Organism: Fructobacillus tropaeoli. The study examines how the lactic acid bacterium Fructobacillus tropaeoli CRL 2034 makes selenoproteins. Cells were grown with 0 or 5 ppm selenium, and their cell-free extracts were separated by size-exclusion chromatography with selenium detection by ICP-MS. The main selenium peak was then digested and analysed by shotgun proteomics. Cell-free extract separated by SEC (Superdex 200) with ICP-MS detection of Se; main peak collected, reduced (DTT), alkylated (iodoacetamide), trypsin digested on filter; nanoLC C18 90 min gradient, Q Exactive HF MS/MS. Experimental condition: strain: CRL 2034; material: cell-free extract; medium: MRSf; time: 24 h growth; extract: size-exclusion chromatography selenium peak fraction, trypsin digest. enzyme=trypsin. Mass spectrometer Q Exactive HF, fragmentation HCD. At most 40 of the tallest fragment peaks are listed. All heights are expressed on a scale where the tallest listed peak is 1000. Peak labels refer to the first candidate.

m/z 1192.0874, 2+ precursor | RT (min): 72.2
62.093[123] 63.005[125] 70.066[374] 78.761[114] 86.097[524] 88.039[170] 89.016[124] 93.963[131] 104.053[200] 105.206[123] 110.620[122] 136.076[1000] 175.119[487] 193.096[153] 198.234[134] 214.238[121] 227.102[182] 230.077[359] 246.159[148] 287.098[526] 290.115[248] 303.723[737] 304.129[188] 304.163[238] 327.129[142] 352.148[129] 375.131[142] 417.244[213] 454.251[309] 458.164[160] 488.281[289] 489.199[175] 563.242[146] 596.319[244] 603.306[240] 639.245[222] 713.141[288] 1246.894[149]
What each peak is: 175.12 = y_1+ +R, 304.16 = y_2+ +E, 417.24 = y_3+ +L, 488.28 = y_4+ +A, 603.31 = y_5+ +D, 639.25 = b_6+, 290.12 = int TGM, 86.10 = imm(L/I), 88.04 = imm(D), 104.05 = imm(M), 136.08 = imm(Y)
Likeliest peptide: ADYTGMLGTTMNALVLQDALER [90%]
Modified residues: none; Calculated mass: 2382.1559 Da; Precursor error: +1.8 ppm; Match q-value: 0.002; Organism: Fructobacillus tropaeoli; Measured neutral mass: 2382.160 Da; Order taken from the database: A1-M6, L7-Q17